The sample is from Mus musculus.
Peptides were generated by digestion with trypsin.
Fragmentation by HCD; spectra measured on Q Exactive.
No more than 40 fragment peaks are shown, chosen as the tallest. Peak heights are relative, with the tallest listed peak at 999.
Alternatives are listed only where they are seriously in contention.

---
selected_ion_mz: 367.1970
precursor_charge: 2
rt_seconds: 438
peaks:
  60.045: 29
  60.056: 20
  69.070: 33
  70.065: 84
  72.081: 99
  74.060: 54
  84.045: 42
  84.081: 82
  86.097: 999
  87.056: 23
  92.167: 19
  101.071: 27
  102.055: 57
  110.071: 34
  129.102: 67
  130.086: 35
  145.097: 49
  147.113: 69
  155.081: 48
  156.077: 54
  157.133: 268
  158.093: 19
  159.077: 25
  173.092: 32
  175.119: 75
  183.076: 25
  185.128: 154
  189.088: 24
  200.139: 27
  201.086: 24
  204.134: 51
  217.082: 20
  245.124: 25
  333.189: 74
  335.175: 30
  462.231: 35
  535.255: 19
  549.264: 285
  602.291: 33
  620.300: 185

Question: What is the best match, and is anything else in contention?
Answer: IASEASR (very high)

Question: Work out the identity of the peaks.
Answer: 60.045 [Imm-S]; 84.045 [Imm-E-18]; 86.097 [Imm-L/I]; 102.055 [Imm-E]; 157.133 [a(2)]; 158.093 [y(1)-17]; 159.077 [internal-AS]; 173.092 [internal-EA-28]; 175.119 [y(1)]; 183.076 [internal-EA-18]; 185.128 [b(2)]; 189.088 [internal-SE-28]; 201.086 [internal-EA]; 217.082 [internal-SE]; 245.124 [y(2)-17]; 333.189 [y(3)]; 462.231 [y(4)]; 549.264 [y(5)]; 602.291 [y(6)-18]; 620.300 [y(6)]

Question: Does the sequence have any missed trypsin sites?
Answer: Count: 0.